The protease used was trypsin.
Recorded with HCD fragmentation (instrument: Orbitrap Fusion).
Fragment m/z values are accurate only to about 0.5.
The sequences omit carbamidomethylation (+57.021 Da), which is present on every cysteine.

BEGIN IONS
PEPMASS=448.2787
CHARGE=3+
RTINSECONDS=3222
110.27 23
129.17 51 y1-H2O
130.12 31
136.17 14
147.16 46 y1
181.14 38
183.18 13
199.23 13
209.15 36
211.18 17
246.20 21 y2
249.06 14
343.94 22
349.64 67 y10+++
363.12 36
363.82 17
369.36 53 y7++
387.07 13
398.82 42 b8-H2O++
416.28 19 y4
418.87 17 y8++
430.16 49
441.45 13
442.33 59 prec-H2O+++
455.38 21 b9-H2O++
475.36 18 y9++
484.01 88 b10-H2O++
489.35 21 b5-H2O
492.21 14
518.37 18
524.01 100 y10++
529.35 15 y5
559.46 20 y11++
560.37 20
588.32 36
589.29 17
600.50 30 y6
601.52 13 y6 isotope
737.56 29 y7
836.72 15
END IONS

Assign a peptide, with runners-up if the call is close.
QPAPLVHALGIVK - 99%

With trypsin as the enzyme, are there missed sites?
Count: 0.

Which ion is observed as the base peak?
The ion y10++ accounts for m/z 524.01: the last 10 residues (PLVHALGIVK), charge 2+.

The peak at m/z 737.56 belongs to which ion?
m/z 737.56 represents y7, namely the last 7 residues (HALGIVK), charge 1+.